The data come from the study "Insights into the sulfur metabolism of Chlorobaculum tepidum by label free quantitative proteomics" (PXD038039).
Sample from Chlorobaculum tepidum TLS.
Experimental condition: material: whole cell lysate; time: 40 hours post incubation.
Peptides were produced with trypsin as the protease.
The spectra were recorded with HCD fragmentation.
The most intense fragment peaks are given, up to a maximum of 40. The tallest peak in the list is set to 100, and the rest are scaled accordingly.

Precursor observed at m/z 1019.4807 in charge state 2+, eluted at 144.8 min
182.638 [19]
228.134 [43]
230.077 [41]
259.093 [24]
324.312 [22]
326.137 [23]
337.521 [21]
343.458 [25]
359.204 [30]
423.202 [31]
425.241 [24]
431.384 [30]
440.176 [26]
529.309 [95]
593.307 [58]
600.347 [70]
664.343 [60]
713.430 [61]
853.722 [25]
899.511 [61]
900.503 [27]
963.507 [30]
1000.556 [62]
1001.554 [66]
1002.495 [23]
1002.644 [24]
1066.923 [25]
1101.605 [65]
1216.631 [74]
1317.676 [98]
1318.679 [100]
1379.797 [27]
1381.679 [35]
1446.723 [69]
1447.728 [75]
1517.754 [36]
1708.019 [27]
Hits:
- GGLNDAETDTTWLAGITM[+15.9949]R (prob. 0.90)
Mods: oxidation on M18; Mass error: -0.2 ppm; Share of listed intensity explained: 75%; Cleavages seen: 6 of 18; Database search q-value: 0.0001; Source protein: Transporter (CT1745, Q8KBP0); Order taken from the database: G1-L3, N4-E7, T8-T11, W12-L13, G15-I16, T17-R19
Marked peaks: 423.202 y3, 593.307 y5, 664.343 y6, 963.507 y8, 1381.679 y12, 228.134 b3, 359.204 y3-CH4SO, 529.309 y5-CH4SO, 600.347 y6-CH4SO, 713.430 y7-CH4SO, 899.511 y8-CH4SO, 1000.556 y9-CH4SO, 1101.605 y10-CH4SO, 1216.631 y11-CH4SO, 1317.676 y12-CH4SO, 1446.723 y13-CH4SO, 1517.754 y14-CH4SO, 440.176 b5-NH3, 1001.554 y9-CH4SO M+1, 1318.679 y12-CH4SO M+1, 1447.728 y13-CH4SO M+1